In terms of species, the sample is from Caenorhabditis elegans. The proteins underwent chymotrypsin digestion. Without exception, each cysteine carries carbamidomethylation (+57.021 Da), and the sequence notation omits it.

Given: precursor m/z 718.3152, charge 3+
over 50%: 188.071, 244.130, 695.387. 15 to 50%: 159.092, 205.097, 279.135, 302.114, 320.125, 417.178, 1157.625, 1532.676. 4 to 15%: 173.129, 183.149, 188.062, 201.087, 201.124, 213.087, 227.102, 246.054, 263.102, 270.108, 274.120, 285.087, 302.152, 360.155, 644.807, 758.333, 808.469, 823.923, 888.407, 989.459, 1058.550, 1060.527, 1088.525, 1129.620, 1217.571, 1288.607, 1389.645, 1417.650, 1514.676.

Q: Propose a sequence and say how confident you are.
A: EEERSKETVEAEDPGFDW
Confidence: almost certain, 99%

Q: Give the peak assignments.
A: imm W (159.092), y1 (205.097), DPG internal (270.108), y2-H2O (302.114), PGF internal (302.152), y2 (320.125), DPGF internal (417.178), b11++ (644.807), b13-NH3++ (758.333), b7 (888.407), b8 (989.459), a9 (1060.527), b9 (1088.525), b10 (1217.571), b11 (1288.607), a12 (1389.645), b12 (1417.650), b13-H2O (1514.676), b13 (1532.676)